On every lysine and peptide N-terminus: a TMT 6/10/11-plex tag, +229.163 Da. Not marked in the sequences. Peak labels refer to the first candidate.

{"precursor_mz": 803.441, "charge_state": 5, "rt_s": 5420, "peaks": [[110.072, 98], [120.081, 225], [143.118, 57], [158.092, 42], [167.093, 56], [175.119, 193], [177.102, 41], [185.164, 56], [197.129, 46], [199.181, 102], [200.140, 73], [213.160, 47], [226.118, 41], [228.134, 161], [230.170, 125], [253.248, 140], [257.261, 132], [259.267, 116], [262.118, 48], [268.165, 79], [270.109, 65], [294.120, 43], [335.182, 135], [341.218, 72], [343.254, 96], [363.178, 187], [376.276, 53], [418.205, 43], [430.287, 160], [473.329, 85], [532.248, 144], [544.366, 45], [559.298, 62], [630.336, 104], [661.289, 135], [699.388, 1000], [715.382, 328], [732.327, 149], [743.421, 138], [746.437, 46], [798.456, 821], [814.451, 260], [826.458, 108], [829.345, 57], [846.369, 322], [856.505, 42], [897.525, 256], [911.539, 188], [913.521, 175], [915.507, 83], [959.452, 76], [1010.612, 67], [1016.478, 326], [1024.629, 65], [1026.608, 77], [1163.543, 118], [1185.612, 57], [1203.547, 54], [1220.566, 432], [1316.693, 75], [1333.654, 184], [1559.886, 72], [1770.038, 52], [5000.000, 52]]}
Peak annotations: no assignments
Interpretation: unassigned
Neutral mass: 4012.169 Da

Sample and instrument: The analysed material came from Lathyrus oleraceus subsp. oleraceus. Experimental condition: material: seed protein isolate. Proteins were digested with trypsin. Instrument used: Q Exactive.